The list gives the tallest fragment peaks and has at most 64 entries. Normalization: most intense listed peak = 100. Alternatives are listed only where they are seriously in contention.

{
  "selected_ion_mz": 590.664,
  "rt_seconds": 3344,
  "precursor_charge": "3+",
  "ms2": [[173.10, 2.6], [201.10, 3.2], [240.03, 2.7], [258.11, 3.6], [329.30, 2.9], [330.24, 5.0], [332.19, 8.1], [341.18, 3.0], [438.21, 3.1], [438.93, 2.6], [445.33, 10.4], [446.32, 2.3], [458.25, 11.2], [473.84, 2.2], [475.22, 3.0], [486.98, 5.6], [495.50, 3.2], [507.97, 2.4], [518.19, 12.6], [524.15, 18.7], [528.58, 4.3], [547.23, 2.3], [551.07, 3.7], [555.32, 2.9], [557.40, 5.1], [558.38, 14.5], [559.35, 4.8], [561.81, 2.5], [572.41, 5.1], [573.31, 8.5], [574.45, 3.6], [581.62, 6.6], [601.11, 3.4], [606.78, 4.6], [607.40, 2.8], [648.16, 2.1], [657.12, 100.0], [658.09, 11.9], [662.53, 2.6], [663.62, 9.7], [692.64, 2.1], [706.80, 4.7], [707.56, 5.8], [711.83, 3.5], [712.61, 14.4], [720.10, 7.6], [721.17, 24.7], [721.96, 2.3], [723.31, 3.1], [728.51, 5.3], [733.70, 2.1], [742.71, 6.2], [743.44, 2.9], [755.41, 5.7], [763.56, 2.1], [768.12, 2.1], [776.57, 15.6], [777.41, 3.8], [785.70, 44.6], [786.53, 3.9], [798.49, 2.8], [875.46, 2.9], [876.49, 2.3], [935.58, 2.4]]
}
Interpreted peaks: [(332.19, "y4"), (445.33, "y5 +L"), (558.38, "y6 +I"), (728.51, "y8 +AV"), (875.46, "y9 +F"), (486.98, "y10^2 +P"), (657.12, "y13^2 +PDK"), (721.17, "y14^2 +Q"), (785.70, "y15^2 +E"), (524.15, "y15^3"), (330.24, "b3 +SLE"), (458.25, "b4 +Q"), (555.32, "b5 +P"), (798.49, "b7 +DK"), (557.40, "b10^2 +PFA"), (663.62, "b12^2 +VI"), (776.57, "y15-18^2"), (446.32, "y5 M+1"), (559.35, "y6 M+1")]
Interpretation: SLEQPDKPFAVILGGAK 99%
PTMs: none; Chemical formula: C81H132N20O24; Backbone bonds with an ion: 11 of 16; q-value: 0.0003; Neutral mass: 1768.970 Da; Stretches of unproven order: S1-L2, D6-K7, G14-K17

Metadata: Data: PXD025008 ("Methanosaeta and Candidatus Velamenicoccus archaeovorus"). Conditions of this sample: run type: fraction series; organism: Methanosaeta and Candidatus Velamenicoccus archaeovorus (enrichment culture); material: cells; medium: methanogenic medium with limonene as carbon source; fraction: gel slice 10. Protease used: trypsin. Spectra were acquired by CID fragmentation; the instrument was LTQ Orbitrap Velos. Fragment tolerance: 0.5 m/z.